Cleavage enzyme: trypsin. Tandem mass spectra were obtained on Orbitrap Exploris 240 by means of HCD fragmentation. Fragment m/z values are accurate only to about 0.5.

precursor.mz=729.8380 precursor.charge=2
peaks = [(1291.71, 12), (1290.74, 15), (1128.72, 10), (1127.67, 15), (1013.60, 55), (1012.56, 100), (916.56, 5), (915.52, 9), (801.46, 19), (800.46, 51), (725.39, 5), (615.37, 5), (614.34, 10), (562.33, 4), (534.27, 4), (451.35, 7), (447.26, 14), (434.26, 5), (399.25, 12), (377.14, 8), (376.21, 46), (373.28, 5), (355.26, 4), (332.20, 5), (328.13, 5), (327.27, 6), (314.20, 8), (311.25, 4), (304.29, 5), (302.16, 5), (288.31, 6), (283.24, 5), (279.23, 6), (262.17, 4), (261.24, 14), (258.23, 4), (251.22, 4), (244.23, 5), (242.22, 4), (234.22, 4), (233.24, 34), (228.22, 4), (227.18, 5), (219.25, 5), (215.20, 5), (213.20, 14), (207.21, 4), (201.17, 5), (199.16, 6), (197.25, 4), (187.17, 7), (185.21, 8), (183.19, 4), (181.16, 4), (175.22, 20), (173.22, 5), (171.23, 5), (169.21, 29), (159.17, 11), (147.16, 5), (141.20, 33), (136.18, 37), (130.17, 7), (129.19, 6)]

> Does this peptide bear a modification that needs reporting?
The answer is no.

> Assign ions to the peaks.
136.18 (Imm-Y); 141.20 (a2); 159.17 (Imm-W); 169.21 (b2); 175.22 (y1); 288.31 (y2); 304.29 (a3); 314.20 (b3-18); 332.20 (b3); 434.26 (y3-17); 447.26 (b4); 451.35 (y3); 614.34 (y4); 615.37 (y4 isotope); 800.46 (y5); 801.46 (y5 isotope); 915.52 (y6); 916.56 (y6 isotope); 1012.56 (y7); 1013.60 (y7 isotope); 1127.67 (y8); 1128.72 (y8 isotope); 1290.74 (y9); 1291.71 (y9 isotope)

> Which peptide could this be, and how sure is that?
1) APYDPDWYYIR (very high)

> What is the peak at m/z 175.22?
It is y1 at m/z 175.22: the last residue (R), charge 1+.

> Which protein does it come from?
40S ribosomal protein S19 (726270, H9KEI2), residues 46 to 56.

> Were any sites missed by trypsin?
Missed sites: 0.

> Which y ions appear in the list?
y1, y2, y3, y4, y5, y6, y7, y8 and y9.